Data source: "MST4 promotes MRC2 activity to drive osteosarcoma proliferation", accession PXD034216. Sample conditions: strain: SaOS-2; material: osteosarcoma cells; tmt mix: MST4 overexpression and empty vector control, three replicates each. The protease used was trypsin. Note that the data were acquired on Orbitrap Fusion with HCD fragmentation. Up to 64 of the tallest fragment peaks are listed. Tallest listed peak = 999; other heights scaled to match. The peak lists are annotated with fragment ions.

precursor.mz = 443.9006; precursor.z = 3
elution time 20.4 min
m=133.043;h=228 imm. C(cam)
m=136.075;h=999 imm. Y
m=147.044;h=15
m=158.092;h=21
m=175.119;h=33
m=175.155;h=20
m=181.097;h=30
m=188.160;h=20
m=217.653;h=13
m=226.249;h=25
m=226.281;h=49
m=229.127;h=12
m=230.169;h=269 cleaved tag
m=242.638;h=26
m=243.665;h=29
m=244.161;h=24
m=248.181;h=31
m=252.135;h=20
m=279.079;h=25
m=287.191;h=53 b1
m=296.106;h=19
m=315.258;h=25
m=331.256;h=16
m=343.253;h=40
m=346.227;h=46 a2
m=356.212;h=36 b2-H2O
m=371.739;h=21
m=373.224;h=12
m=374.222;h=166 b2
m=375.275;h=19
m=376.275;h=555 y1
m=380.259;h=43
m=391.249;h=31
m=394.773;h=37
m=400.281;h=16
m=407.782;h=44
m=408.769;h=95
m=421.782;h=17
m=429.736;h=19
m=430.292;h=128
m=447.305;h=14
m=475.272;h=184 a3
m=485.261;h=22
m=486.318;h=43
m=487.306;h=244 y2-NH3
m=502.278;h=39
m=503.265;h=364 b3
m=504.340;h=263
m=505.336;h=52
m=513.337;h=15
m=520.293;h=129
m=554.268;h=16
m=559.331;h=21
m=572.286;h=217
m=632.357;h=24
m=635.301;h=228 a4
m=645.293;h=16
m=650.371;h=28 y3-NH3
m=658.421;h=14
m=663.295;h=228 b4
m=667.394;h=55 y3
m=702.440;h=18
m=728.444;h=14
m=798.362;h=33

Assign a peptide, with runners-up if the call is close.
* [TMT6plex]-GSEC[Carbamidomethyl]YQK[TMT6plex]	99%

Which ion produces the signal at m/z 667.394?
m/z 667.394 = y3; the last 3 residues (YQK), charge 1+.

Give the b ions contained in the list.
b1, b2, b3 and b4.